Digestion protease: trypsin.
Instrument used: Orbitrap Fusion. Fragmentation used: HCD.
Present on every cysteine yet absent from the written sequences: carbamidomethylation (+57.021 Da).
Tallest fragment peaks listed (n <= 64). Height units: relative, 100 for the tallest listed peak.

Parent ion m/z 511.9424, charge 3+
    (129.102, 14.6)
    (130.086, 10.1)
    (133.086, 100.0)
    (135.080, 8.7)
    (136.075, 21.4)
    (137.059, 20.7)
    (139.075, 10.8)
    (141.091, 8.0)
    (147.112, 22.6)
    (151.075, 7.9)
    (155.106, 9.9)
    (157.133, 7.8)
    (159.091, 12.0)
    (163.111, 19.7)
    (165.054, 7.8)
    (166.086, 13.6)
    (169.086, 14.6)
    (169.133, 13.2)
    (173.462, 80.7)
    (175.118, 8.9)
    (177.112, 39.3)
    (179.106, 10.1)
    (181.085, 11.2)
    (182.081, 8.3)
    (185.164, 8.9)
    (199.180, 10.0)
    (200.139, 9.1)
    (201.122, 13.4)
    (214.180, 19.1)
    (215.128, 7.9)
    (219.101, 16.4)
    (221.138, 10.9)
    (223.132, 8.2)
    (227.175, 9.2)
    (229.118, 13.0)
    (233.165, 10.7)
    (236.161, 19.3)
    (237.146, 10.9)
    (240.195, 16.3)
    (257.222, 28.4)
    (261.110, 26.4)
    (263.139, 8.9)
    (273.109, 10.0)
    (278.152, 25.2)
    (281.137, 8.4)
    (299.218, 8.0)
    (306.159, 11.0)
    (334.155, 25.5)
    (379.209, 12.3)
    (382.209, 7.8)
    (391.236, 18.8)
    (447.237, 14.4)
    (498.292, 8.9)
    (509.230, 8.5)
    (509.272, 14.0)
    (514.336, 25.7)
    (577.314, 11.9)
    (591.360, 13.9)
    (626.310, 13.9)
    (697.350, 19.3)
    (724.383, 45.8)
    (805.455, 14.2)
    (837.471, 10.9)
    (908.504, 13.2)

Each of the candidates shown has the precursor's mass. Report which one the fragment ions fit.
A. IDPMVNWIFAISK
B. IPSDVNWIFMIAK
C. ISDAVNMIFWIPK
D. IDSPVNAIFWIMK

D (IDSPVNAIFWIMK).

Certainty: 0.99
Matched peaks: 129.102 = y1-H2O, 130.086 = y1-NH3, 147.112 = y1, 159.091 = imm W, 201.122 = a2, 229.118 = b2, 278.152 = y2, 382.209 = internal-PVNA, 391.236 = y3, 447.237 = internal-IFW, 577.314 = y4, 626.310 = b6, 697.350 = b7, 724.383 = y5, 837.471 = y6, 908.504 = y7